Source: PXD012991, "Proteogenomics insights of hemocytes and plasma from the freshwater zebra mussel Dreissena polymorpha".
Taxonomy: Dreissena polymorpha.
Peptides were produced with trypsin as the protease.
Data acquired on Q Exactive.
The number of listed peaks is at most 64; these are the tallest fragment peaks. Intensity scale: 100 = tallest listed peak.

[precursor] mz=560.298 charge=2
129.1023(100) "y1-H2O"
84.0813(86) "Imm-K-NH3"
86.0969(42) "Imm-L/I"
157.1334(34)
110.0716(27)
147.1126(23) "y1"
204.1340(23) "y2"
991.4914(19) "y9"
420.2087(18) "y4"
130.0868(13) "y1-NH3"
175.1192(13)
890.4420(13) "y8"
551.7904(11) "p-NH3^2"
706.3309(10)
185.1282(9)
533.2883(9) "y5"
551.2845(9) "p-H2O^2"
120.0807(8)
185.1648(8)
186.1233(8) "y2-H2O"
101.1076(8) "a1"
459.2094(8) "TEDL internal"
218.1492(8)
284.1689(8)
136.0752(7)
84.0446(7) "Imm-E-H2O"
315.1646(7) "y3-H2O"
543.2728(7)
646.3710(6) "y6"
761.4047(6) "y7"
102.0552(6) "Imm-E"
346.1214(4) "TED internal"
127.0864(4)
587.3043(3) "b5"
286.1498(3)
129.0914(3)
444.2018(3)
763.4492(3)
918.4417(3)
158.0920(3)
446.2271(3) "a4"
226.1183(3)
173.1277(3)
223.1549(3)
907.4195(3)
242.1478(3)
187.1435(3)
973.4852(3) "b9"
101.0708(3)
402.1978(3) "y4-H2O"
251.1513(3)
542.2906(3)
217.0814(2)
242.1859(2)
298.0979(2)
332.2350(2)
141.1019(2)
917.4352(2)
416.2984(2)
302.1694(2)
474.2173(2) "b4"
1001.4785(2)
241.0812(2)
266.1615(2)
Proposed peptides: {"KTEDLISEGK": "firm"}
Mods: none | Share of listed intensity explained: 67% | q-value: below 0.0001 | Observed mass: 1118.581 Da | Order not shown by the fragments: S7-E8